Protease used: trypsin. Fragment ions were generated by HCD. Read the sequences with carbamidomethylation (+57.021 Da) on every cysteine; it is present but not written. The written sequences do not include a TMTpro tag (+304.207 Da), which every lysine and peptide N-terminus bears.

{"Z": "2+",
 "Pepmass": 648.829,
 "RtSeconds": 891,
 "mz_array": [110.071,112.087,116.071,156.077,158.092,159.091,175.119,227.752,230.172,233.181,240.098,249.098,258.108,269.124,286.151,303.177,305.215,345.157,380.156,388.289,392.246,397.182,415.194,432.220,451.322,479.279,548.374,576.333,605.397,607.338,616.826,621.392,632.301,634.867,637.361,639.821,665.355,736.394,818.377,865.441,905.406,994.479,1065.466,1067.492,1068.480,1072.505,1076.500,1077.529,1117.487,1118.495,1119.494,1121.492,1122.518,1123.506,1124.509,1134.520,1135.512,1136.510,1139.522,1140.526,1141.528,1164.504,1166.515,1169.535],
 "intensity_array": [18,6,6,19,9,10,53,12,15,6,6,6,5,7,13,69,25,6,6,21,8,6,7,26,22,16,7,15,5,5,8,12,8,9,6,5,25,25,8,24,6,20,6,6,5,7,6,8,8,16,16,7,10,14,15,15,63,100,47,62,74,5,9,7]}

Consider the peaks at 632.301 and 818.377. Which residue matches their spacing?
The spacing comes out at 186.076. That corresponds to tryptophan (W), residue mass 186.079.

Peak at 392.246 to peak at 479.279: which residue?
Spacing 87.033 -> serine (S), residue mass 87.032.

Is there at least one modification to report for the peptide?
No, nothing to report.

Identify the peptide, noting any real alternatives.
1. SSWAEEQR (very high, 99%)

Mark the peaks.
112.087 immonium R-NH3
158.092 y1-NH3
159.091 immonium W
175.119 y1
286.151 y2-NH3
303.177 y2
305.215 intact tag
345.157 int. SWA
392.246 b1
415.194 y3-NH3
432.220 y3
479.279 b2
632.301 y5
637.361 a3
639.821 prec-H2O++
665.355 b3
736.394 b4
818.377 y6
865.441 b5
905.406 y7
994.479 b6